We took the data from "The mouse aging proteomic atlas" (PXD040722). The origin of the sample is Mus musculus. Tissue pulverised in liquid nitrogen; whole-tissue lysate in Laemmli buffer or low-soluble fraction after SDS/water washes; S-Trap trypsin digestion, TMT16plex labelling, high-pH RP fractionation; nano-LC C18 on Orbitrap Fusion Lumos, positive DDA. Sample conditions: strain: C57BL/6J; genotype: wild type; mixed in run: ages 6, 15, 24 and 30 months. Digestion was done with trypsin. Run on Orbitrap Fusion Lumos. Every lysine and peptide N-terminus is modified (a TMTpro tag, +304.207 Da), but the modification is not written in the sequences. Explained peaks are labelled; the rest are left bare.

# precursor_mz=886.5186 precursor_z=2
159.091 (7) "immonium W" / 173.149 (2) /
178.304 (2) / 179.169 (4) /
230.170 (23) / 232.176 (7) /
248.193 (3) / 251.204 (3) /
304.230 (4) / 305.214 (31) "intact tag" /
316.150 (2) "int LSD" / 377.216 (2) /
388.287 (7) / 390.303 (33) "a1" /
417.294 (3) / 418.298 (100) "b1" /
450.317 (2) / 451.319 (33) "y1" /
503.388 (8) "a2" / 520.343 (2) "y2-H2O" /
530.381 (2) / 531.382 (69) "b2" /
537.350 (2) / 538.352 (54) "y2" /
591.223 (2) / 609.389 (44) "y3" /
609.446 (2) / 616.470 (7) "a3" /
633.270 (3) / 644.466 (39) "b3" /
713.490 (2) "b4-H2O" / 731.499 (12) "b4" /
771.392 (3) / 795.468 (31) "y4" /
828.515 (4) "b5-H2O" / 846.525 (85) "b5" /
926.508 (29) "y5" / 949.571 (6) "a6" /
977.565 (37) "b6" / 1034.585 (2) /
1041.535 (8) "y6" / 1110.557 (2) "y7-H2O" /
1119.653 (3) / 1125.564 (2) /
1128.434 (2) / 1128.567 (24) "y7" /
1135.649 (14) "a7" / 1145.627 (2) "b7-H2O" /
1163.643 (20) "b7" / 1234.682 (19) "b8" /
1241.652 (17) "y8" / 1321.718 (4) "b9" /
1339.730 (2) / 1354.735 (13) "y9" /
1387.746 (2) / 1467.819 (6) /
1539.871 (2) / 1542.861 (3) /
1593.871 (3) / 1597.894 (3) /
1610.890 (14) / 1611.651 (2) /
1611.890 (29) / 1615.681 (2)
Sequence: LLLSDMWASK (99%)
Error: +1.5 ppm
Intensity explained: 83%
Cleavages seen: 9 of 9
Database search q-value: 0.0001